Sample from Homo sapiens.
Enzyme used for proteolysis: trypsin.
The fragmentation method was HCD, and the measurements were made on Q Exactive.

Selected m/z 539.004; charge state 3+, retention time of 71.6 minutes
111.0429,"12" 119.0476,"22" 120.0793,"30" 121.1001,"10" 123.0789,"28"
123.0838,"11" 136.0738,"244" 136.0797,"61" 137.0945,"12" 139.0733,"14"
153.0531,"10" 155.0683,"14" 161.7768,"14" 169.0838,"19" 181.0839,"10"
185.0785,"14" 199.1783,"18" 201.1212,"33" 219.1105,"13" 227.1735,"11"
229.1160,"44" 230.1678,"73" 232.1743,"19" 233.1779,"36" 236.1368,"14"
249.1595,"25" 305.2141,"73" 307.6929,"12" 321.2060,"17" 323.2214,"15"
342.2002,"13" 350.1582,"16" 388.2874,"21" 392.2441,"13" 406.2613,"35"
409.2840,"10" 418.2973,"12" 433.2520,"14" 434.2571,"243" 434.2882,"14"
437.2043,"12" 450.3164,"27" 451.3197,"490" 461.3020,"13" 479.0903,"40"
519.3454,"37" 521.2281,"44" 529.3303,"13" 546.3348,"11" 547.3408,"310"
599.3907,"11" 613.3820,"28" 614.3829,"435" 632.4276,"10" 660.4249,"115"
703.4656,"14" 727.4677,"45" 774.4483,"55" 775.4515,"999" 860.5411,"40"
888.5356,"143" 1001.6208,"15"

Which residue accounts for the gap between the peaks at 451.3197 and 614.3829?
Difference 163.0632, in line with tyrosine (Y) (residue mass 163.0633).

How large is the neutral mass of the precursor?
1613.990 Da, the result of (m/z minus 1.00728) times 3.

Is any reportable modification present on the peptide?
Yes, as follows: a TMTpro tag on the N-terminus and a TMTpro tag on K8.

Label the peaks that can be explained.
136.0738: imm Y, 199.1783: int LL-CO, 201.1212: int LD-CO, 227.1735: int LL, 229.1160: int LD, 305.2141: cleaved tag, 307.6929: y2^2, 342.2002: int LLD, 406.2613: a1, 434.2571: b1, 434.2882: y1-NH3, 451.3197: y1, 519.3454: a2, 529.3303: b2-H2O, 547.3408: b2, 614.3829: y2, 632.4276: a3, 660.4249: b3, 727.4677: y3, 775.4515: b4, 860.5411: a5, 888.5356: b5, 1001.6208: b6

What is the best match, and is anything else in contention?
(tmtpro)-ELLDLLYK(tmtpro)
Estimated confidence: firm, 99%

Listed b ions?
b1, b2, b3, b4, b5 and b6.

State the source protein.
Adenosine deaminase (ADA, P00813), residues 342 to 349.

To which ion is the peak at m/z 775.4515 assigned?
The peak at m/z 775.4515 belongs to b4, i.e. the first 4 residues (ELLD), charge 1+.

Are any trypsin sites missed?
No.